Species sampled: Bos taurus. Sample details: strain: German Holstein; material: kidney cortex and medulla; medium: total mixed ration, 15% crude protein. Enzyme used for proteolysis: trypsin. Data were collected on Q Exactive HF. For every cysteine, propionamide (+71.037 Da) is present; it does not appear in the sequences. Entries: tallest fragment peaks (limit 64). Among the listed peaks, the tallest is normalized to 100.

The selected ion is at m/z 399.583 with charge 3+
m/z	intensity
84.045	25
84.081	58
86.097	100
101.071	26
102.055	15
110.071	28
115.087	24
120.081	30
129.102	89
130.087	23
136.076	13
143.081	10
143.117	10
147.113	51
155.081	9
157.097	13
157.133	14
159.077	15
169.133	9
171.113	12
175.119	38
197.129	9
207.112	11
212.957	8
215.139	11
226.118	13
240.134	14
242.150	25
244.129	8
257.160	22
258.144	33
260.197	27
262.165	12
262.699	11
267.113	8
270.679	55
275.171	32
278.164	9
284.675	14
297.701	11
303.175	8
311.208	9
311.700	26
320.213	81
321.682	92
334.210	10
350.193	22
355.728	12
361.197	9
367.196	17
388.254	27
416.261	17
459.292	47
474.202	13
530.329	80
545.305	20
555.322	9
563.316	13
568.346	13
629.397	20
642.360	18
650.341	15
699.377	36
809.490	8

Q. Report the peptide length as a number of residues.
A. Residues: 11.

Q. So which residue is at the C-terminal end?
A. Lysine (K).

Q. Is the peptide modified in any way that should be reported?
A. Affirmative: deamidation on N1.

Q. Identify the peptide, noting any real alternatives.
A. N[Deamidated]KKPVVAAIQK (0.95)

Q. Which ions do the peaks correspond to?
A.
imm(L/I)	86.097
y(1)-H2O	129.102
y(5)	530.329
imm(K-NH3)	84.081
y(1)	147.113
y(4)	459.292
y(2)-NH3	258.144
y(2)	275.171
y(3)	388.254
imm(Q)	101.071
imm(Q-NH3)	84.045
int. VAA	242.150
y(1)-NH3	130.087
y(2)-H2O	257.160
y(6)	629.397
b(5)²⁺	284.675
b(5)	568.346
b(2)-H2O	226.118
b(6)²⁺	334.210
b(2)	244.129
b(8)	809.490

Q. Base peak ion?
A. The identity of the m/z 86.097 peak is imm(L/I): the immonium ion of leucine or isoleucine.

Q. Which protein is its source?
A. Peroxisomal bifunctional enzyme (EHHADH, A0AAA9SND8), residues 86 to 96.